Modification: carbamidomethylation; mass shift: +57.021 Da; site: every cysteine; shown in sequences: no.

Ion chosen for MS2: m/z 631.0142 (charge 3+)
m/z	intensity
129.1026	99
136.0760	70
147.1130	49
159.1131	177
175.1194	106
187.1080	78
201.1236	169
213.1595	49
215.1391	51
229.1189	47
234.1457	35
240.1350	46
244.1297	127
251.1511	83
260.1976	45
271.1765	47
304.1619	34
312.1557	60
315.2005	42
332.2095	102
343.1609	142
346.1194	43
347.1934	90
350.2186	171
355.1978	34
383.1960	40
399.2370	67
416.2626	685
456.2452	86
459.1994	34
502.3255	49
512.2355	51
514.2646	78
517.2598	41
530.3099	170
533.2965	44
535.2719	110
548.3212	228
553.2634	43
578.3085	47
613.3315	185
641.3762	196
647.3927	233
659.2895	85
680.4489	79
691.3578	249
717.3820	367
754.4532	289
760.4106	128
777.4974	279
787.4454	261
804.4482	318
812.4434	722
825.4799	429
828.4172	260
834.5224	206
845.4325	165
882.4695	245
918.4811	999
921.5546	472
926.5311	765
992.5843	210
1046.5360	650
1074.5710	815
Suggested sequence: HLVPTVASLQQSPSVAEK
Match probability: 99%
Error: -0.2 ppm; Bonds covered: 9 of 17; From protein: Importin-alpha re-exporter, putative (BN1205_056990, A0A125YW03); Protein's organism: Toxoplasma gondii; Measured neutral mass: 1890.021 Da
Marked peaks: 129.1026 (y1-H2O), 147.1130 (y1), 251.1511 (b2), 332.2095 (b3-H2O), 347.1934 (y3), 350.2186 (b3), 355.1978 (int. PSVA), 456.2452 (int. PTVAS), 530.3099 (b5-H2O), 533.2965 (y5), 535.2719 (y10-NH3++), 548.3212 (b5), 578.3085 (y11-H2O++), 647.3927 (b6), 717.3820 (y7), 787.4454 (b8-H2O), 812.4434 (y16-NH3++), 828.4172 (y8-NH3), 845.4325 (y8)

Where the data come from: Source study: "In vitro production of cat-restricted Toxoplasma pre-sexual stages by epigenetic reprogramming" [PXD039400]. Species listed for the study: Homo sapiens and Toxoplasma gondii RH. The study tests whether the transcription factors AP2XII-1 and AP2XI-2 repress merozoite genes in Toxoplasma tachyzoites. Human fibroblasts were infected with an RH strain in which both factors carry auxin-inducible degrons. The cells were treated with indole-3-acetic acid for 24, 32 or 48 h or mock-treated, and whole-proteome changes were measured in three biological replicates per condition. Sample conditions: strain: RH AP2XII-1 mAID / AP2XI-2 mAID; material: infected human foreskin fibroblast cells; genotype: AP2XII-1 and AP2XI-2 conditional double knockdown (auxin-inducible degron); treatment: indole-3-acetic acid (AP2 depletion); time: 48 h; medium: DMEM with 10% fetal bovine serum. Proteolytic enzyme: trypsin. Data acquired on Q Exactive HF.